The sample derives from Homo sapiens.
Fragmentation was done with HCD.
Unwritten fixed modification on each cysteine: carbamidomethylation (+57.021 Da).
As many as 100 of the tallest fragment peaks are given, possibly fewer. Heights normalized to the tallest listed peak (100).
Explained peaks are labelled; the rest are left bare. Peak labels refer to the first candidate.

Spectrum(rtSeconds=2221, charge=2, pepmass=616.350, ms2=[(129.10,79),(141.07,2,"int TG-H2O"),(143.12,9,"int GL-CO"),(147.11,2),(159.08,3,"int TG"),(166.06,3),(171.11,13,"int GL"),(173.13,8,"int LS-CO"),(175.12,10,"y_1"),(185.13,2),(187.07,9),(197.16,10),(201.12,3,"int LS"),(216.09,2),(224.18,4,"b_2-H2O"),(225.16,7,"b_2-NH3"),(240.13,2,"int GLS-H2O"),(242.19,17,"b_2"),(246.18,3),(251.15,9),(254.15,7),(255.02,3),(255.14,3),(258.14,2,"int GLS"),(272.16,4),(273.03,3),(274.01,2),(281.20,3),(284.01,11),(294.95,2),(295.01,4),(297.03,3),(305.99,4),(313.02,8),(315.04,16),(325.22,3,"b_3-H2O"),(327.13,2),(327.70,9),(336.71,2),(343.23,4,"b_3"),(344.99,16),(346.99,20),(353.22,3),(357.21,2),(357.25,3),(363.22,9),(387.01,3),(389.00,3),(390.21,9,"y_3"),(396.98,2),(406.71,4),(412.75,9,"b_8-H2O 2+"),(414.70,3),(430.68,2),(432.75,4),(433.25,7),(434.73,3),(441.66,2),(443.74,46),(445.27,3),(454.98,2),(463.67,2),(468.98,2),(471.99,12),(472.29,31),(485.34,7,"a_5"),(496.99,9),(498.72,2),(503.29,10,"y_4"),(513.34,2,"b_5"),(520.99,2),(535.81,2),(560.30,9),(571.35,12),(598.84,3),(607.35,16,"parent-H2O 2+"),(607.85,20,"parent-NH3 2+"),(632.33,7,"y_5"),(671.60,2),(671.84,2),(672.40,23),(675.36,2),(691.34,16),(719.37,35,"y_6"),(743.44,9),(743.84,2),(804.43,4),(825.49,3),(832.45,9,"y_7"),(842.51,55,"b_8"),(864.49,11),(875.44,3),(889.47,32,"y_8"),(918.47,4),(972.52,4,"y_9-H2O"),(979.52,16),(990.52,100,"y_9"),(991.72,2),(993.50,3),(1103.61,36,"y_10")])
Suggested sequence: KLTGLSEISQR
Estimated probability: 0.90
Modifications: none
Explained intensity: 45%
Protein match: Dedicator of cytokinesis protein 10 (DOCK10, Q96BY6)
Position in protein: 1902-1912
Neutral mass: 1230.685 Da